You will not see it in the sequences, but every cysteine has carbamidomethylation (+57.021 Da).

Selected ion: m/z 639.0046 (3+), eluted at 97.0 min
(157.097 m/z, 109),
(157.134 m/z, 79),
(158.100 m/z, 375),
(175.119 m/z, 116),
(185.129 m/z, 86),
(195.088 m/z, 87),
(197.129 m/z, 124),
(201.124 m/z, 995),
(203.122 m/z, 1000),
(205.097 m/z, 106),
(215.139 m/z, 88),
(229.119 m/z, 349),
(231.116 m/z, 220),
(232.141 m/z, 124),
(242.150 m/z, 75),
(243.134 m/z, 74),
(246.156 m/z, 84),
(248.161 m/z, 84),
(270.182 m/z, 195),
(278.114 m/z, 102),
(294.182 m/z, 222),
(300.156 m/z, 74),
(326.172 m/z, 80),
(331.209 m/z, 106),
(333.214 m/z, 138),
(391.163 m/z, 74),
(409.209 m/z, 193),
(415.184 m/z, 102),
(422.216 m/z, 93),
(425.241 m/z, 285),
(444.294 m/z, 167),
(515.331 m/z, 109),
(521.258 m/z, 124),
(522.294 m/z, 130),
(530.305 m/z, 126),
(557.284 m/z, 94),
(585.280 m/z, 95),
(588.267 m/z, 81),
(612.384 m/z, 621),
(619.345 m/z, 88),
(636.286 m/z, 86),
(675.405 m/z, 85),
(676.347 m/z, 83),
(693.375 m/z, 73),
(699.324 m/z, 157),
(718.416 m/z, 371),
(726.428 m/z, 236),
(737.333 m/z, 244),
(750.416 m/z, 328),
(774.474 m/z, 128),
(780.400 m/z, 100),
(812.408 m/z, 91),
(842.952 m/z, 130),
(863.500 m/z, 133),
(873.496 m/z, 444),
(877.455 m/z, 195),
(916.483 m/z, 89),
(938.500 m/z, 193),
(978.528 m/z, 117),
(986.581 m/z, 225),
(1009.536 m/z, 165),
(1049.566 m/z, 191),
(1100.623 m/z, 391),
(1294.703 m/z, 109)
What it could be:
#1 MVYGGLGHNIFNPALVGR: very high
Chemical formula: C87H135N25O22S | Monoisotopic mass: 1913.9934 Da | Matched intensity: 38% | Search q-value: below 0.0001 | Protein: Ion-translocating oxidoreductase complex subunit D (rnfD, D5RF79) | Protein's organism: Fusobacterium nucleatum
Assigned peaks:
175.119	y1
203.122	a2
231.116	b2
232.141	y2
270.182	int LVG
278.114	int YGG
331.209	y3
422.216	int LGHN
444.294	y4
515.331	y5
612.384	y6
619.345	y11^2+
726.428	y7
842.952	y16^2+
873.496	y8
986.581	y9
1100.623	y10
1294.703	y12

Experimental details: The sample was obtained from Fusobacterium nucleatum subsp. nucleatum ATCC 23726. Sample conditions: strain: ATCC 23726; material: cells; genome: NZ_CP028109.1. The digesting enzyme was trypsin. Spectra were recorded on Orbitrap Fusion using HCD fragmentation.